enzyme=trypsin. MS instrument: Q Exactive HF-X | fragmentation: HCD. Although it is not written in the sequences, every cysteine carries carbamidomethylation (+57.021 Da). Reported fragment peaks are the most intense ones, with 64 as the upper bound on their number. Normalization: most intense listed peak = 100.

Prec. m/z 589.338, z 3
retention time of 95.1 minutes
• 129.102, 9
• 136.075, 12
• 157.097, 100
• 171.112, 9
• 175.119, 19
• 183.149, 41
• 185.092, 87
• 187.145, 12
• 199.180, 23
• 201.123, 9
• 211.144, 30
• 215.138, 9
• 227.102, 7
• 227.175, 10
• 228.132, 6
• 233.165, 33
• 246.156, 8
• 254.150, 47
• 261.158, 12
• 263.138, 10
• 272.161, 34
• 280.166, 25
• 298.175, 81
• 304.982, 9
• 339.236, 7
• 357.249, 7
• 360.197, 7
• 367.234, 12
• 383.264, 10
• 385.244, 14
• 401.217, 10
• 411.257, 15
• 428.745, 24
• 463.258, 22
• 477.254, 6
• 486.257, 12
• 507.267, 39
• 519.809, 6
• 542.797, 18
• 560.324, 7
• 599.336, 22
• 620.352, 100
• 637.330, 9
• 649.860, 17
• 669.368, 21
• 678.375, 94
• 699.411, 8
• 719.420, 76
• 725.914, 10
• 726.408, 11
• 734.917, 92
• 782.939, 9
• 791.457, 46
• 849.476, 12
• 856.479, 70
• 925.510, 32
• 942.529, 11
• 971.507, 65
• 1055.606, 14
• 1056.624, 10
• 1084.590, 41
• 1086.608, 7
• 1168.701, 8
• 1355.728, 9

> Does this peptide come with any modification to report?
None.

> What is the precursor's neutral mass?
1764.992 Da [(m/z − 1.00728) × 3].

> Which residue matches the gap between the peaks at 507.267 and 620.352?
A difference of 113.085 is observed; it matches leucine or isoleucine (L/I), residue mass 113.084.

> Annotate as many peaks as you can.
ion	m/z
a2	157.097
int(LG)	171.112
y1	175.119
int(PL-CO)	183.149
b2	185.092
int(TL-CO)	187.145
int(LL-CO)	199.180
int(PL)	211.144
int(TL)	215.138
int(LL)	227.175
int(LF-CO)	233.165
y2	246.156
int(LGT-H2O)	254.150
int(LF)	261.158
int(LGT)	272.161
b3-H2O	280.166
b3	298.175
y3	360.197
a4	383.264
int(LLGT)	385.244
b4	411.257
y7++	428.745
y8-H2O++	477.254
y8++	486.257
y4	507.267
y9++	542.797
y15+++	560.324
y10++	599.336
y5	620.352
y11++	649.860
y12-H2O++	669.368
y12++	678.375
y6	719.420
y13-H2O++	725.914
y13-NH3++	726.408
y13++	734.917
y14-NH3++	782.939
y14++	791.457
y7	856.479
y8	971.507
y9	1084.590
y12	1355.728

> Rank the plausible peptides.
SPLLGTLLDHVLFNAR
How sure: 99%